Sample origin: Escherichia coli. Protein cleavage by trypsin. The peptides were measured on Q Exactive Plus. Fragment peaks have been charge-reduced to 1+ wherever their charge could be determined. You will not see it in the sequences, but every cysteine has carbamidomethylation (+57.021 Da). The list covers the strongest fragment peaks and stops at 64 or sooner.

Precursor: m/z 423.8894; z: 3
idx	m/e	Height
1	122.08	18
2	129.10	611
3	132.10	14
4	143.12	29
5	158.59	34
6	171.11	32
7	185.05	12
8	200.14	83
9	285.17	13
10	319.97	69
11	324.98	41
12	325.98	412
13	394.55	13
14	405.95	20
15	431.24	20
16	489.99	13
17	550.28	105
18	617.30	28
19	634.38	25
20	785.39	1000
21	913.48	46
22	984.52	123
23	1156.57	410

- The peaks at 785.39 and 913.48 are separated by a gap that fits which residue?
  The peaks are 128.09 apart, matching lysine (K) with residue mass 128.09.

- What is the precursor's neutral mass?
  1268.646 Da [(m/z − 1.00728) × 3].

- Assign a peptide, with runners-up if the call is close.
  LGDAKPAGEQQR [secure]

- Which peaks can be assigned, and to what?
  - y3, 431.24
- y5, 617.30
- y7, 785.39
- y8, 913.48
- y9, 984.52
- y10++, 550.28
- y11, 1156.57
- b2, 171.11
- a2, 143.12
- internal-AK, 200.14

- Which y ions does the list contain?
  y3, y5, y7, y8, y9, y10 and y11.

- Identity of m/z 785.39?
  The identity of the m/z 785.39 peak is y7: the last 7 residues (PAGEQQR), charge 1+.

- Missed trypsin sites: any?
  Missed sites: 0.